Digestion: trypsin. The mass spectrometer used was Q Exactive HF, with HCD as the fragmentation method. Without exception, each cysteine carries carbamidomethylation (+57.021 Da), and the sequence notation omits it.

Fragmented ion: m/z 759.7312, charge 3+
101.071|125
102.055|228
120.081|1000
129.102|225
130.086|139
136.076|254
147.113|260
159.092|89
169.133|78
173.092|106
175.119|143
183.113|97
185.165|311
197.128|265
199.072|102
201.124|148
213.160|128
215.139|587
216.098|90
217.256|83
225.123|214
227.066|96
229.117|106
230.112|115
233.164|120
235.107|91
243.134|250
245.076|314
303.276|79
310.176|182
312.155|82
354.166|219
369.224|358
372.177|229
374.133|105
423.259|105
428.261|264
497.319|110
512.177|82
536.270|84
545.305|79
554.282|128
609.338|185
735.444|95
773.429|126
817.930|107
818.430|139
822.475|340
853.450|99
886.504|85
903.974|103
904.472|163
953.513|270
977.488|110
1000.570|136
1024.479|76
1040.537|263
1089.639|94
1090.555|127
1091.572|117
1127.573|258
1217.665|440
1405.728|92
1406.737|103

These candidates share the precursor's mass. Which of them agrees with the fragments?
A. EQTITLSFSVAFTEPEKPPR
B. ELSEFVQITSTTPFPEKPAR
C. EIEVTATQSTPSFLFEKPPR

C

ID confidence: high
Marked peaks:
y1 175.119
y3 369.224
y4 497.319
y6 773.429
y10 1217.665
y10^2+ 609.338
y14^2+ 817.930
y15^2+ 853.450
y16^2+ 903.974
y17^2+ 953.513
b2 243.134
b3 372.177
b2-H2O 225.123
b3-H2O 354.166
b5-H2O 554.282
a1 102.055
a2 215.139
int TA 173.092
int VT-H2O 183.113
int VT 201.124
int QS 216.098
int EV 229.117
int TQ 230.112
int SF 235.107
imm Q 101.071
imm F 120.081
y14^2+ isotope 818.430
y16^2+ isotope 904.472